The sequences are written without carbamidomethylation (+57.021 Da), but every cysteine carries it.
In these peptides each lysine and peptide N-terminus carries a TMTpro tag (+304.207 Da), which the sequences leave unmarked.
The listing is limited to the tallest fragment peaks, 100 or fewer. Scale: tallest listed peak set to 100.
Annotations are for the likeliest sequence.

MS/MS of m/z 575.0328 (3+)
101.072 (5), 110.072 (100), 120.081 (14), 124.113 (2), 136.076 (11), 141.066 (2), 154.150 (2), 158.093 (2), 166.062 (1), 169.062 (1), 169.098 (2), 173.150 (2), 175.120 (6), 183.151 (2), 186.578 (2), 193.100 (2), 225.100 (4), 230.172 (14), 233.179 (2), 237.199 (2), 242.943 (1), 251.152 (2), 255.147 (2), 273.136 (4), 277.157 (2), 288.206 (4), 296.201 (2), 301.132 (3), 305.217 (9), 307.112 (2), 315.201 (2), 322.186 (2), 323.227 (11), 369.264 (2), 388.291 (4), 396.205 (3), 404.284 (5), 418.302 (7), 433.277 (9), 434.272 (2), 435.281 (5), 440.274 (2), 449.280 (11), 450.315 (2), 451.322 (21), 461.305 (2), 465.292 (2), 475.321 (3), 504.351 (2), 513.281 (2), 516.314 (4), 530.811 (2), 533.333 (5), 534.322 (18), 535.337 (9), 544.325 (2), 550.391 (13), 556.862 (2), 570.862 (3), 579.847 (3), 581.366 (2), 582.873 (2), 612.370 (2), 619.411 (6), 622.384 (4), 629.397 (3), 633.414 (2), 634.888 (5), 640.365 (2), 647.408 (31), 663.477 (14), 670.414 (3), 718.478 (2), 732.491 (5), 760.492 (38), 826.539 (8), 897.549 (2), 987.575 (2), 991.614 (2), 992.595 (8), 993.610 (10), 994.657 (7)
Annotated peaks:
451.322: y1+ +K
550.391: y2+ +V
663.477: y3+ +L
826.539: y4+ +Y
433.277: b1+ +Q
534.322: b2+ +T
647.408: b3+ +L
760.492: b4+ +L
897.549: b5+ +H
449.280: b5++
530.811: b6++ +Y
516.314: b2-H2O+
629.397: b3-H2O+
440.274: b5-H2O++
619.411: a3+
251.152: int. LH
273.136: int. HY-CO
277.157: int. YL
301.132: int. HY
513.281: int. HYLV
101.072: immonium Q
110.072: immonium H
136.076: immonium Y
305.217: intact tag
Proposed sequence: QTLLHYLVK
Probability correct: 99%
Matched intensity: 60%
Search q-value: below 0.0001
Protein: Formin-like protein 1 (Fmnl1, Q9JL26)
Organism: Mus musculus
Residues the ladder does not order: none

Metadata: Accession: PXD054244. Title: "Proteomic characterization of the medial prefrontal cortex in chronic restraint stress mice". Species: Mus musculus. The sample: material: medial prefrontal cortex. Proteolysis: trypsin. Measured on Orbitrap Fusion Lumos.